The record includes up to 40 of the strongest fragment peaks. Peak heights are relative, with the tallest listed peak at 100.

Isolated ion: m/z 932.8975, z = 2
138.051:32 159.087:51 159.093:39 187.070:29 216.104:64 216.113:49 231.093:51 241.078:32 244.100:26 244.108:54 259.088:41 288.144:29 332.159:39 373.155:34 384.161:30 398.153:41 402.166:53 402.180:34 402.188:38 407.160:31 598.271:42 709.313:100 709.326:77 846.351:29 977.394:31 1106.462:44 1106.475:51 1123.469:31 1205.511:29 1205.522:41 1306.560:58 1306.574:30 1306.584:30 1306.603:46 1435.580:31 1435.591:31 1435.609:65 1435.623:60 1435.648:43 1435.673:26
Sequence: GEGWETVEMHPAYTEE, near certain
Chemical formula: C81H113N19O30S | Calculated monoisotopic mass: 1863.7621 Da | Mass error: +9.8 ppm | Intensity explained: 40% | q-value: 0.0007 | Measured neutral mass: 1863.780 Da
Peak labels: y6 at 709.31, y12 at 1435.61, a3 at 216.10, y11 at 1306.56, y9 at 1106.46, EMH internal at 398.15, y2-H2O at 259.09, PAY internal at 332.16, Imm-W at 159.09, EGW internal at 373.16, y8 at 977.39, y10 at 1205.51, b2 at 187.07, y7 at 846.35, b3 at 244.10

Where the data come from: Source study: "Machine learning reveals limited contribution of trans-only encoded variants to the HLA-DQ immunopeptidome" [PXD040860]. Sample species: Homo sapiens. Experimental condition: run type: fraction series; strain: IHW09060; material: HLA-homozygous B lymphoblastoid cells; medium: RPMI with 15% fetal bovine serum and sodium pyruvate; extract: HLA-DQ-bound peptides (SPVL3 antibody affinity eluate); fraction: RP-HPLC fraction 21. Note that the peptides were measured with no protease digestion. Instrument: TripleTOF 5600.